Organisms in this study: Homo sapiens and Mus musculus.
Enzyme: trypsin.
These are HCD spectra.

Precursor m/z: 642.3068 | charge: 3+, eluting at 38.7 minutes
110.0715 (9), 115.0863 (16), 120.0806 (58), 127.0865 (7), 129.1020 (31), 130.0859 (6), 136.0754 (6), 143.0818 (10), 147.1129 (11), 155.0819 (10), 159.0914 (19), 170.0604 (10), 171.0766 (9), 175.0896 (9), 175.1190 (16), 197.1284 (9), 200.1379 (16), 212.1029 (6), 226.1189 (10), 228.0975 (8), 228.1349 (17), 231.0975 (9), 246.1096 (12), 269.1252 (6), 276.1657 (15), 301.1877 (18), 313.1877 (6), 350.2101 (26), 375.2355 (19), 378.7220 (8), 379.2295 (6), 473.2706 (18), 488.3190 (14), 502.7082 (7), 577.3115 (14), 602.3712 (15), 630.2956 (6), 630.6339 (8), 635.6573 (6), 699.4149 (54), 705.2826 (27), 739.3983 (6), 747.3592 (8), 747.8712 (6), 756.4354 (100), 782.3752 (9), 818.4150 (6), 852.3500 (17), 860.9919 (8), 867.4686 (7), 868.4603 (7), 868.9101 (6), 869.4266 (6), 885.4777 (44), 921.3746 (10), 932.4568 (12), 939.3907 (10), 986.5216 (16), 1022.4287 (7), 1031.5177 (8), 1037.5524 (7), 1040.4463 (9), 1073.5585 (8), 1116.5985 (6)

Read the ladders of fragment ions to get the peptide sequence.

A neutral mass of 1923.899 Da follows from the precursor at m/z 642.3068 with charge 3+.

y series from the C-terminal end, starting value H2O + H+ (19.018):
y1 175.1190: +156.1012 = R
y2 276.1657: +101.0467 = T
y3 375.2355: +99.0698 = V
y4 488.3190: +113.0835 = L/I
y6 699.4149: +211.0959 = a gap (could be N + P, in either order)
y7 756.4354: +57.0205 = G
y8 885.4777: +129.0423 = E
y9 986.5216: +101.0439 = T
y10 1073.5585: +87.0369 = S
Beyond the last y ion, up to the whole peptide (MH+): 851.35 = a gap, not read here

b series | from N-terminus | start H+ (1.007):
b2 143.0818: +142.0745 = a gap consistent with A + A
b(n) 705.2826: +562.2008 = a gap, not read here
b(n) 852.3500: +147.0674 = F
b(n) 939.3907: +87.0407 = S
b(n) 1040.4463: +101.0556 = T

The steps fix {142.0745}{562.2008}FSTEG{211.0959}LVTR, where a mass stands for residues that they leave open. L = Leu or Ile.

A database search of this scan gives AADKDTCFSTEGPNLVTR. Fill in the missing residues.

AA weighs 142.074, for the gap of 142.0745.
DKDTC weighs 562.206, for the gap of 562.2008.
PN weighs 211.096, for the gap of 211.0959.
Whole peptide: calculated 1923.900 Da, measured 1923.899.

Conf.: 99%
Labelled peaks: y1 +R 175.1190; y2 +T 276.1657; y3 +V 375.2355; y4 +L 488.3190; y6 +PN 699.4149; y6++ 350.2101; y7 +G 756.4354; y7++ 378.7220; y8 +E 885.4777; y9 +T 986.5216; y10 +S 1073.5585; b2 +AA 143.0818; b7 705.2826; b8 +F 852.3500; b9 +S 939.3907; b10 +T 1040.4463; y8-H2O 867.4686; y8-NH3 868.4603; b9-H2O 921.3746; b10-H2O 1022.4287; a2 115.0863; int(GP-CO) 127.0865; int(GP) 155.0819; int(NL-CO) 200.1379; int(PN) 212.1029; int(NL) 228.1349; int(TE) 231.0975; int(GPN) 269.1252; immonium F 120.0806